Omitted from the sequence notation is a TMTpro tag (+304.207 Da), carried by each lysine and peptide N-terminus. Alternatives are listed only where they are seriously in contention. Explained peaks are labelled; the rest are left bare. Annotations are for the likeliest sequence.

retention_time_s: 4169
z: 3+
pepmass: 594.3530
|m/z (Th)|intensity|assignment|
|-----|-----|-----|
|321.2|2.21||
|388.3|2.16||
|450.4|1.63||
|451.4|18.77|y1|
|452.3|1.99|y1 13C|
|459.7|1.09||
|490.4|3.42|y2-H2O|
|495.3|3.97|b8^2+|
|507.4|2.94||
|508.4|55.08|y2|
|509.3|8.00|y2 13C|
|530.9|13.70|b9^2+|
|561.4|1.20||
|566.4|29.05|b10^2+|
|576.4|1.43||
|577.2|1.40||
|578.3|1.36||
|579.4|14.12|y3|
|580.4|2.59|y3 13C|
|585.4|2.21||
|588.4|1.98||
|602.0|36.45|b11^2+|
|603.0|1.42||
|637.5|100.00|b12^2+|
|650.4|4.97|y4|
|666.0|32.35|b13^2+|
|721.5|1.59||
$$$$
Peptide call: ESLAAAAAAAAAGK (confidence 90%)
Mods: only the fixed ones
Molecular formula: C65[13C]14H135N17[15N]4O24
Calculated monoisotopic mass: 1780.0340 Da
Error: +1.8 ppm
Share of listed intensity explained: 93%
Cleavages seen: 6 of 13

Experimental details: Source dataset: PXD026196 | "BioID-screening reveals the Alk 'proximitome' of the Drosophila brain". The sample is from Drosophila melanogaster. Experimental condition: material: larval brain; extract: streptavidin pull-down of biotinylated proteins. Protease for the digest: trypsin. The mass spectrometer used was Orbitrap Fusion Lumos, with CID as the fragmentation method. Expect fragment mass errors of up to 0.5 m/z.